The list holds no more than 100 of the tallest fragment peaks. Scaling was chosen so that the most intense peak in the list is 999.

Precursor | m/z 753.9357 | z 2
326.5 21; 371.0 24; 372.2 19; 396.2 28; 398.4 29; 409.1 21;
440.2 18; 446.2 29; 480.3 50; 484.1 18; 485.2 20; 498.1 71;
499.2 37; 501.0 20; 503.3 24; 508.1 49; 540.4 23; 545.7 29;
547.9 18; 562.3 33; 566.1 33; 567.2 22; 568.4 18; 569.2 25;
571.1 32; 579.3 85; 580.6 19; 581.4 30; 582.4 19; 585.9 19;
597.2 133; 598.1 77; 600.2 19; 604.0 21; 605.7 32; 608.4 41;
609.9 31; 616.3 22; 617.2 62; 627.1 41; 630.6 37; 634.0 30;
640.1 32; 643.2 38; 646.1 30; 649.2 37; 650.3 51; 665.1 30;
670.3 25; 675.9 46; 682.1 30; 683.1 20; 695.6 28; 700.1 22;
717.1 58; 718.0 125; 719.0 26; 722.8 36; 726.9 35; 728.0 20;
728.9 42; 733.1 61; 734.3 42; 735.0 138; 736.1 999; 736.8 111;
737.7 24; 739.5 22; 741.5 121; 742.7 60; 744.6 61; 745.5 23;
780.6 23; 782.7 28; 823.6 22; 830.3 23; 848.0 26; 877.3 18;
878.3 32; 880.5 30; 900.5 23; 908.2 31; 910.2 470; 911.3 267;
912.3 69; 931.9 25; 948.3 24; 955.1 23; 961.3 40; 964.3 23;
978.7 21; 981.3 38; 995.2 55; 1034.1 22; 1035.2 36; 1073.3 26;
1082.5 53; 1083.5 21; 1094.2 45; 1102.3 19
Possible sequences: {"VILVTAPPVNEQAR": "probable, 90%"}
Modifications: none
Theoretical neutral mass: 1505.8566 Da
Bond coverage: 4 of 13
Stretches of unproven order: V1-V4, P7-V9, N10-R14
Identified fragments: y8 910.2; y8 M+1 911.3; b6 597.2; b6-H2O 579.3; y5 617.2; y10 1082.5; b5-H2O 508.1; y9 981.3; a6 569.2; y10 M+1 1083.5

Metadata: The sample was taken from Ceratopteris richardii. Sample details: run type: fraction series; material: frond extract; extract: native extract, size exclusion chromatography. Protease for the digest: trypsin. MS/MS acquired on Orbitrap Fusion. Fragment masses are of low resolution, good to about 0.5 m/z.